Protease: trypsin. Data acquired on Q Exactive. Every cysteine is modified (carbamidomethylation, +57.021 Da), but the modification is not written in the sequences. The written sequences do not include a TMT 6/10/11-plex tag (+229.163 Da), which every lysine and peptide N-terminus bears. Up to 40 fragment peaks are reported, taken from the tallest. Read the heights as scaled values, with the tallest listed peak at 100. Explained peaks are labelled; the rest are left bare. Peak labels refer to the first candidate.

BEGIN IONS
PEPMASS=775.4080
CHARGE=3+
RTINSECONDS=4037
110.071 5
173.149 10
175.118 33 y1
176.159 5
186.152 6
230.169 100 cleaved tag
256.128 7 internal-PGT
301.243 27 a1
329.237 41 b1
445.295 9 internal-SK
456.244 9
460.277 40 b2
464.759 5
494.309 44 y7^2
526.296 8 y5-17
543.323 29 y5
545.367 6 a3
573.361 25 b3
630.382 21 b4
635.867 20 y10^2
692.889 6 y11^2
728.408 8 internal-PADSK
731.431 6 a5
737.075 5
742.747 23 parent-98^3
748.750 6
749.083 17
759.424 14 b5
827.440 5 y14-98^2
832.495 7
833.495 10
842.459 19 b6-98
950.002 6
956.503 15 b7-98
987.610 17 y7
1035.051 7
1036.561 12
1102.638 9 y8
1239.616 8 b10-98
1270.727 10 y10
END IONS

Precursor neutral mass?
Neutral mass: 2323.202 Da; formula: (m/z − 1.00728) × 3.

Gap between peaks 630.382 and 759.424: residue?
A gap of 129.042 fits glutamate (E), residue mass 129.043.

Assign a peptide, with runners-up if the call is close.
1) VMLGET[Phospho]NPADSKPGTIR 99%

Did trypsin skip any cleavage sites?
No site was missed.

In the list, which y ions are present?
y1, y5, y7, y8, y10 and y11.

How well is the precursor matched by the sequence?
Compared with the calculated m/z (775.4077), the error amounts to +0.4 ppm.

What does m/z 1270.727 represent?
The ion y10 gives the peak at m/z 1270.727; it corresponds to the last 10 residues (PADSKPGTIR), charge 1+.